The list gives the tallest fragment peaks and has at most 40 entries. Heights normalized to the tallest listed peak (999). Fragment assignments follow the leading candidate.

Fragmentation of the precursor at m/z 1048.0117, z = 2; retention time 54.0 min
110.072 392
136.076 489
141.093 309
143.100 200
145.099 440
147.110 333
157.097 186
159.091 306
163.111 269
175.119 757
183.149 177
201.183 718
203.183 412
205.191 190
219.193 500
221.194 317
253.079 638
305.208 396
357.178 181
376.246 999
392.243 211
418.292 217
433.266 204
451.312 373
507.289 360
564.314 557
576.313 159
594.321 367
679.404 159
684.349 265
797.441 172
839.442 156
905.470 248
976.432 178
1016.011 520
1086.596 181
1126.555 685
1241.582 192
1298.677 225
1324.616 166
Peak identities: 175.119 is y1 | 376.246 is b1 | 507.289 is b2 | 564.314 is y4 | 576.313 is b3-H2O | 594.321 is b3 | 905.470 is b6-CH4SO | 1016.011 is p-CH4SO++ | 1126.555 is y9 | 1241.582 is y10 | 1324.616 is y11-CH4SO
Top hit: (+304.21)-AMSIM(+15.99)N(+0.98)SFVNDIFER
Match confidence: 70%
Neutral mass: 2094.009 Da

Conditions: Sample origin: Penaeus vannamei. The sample: material: hepatopancreas; treatment: white spot syndrome virus infection; time: 12 h post infection. Protease for the digest: trypsin. The instrument used was Q Exactive HF.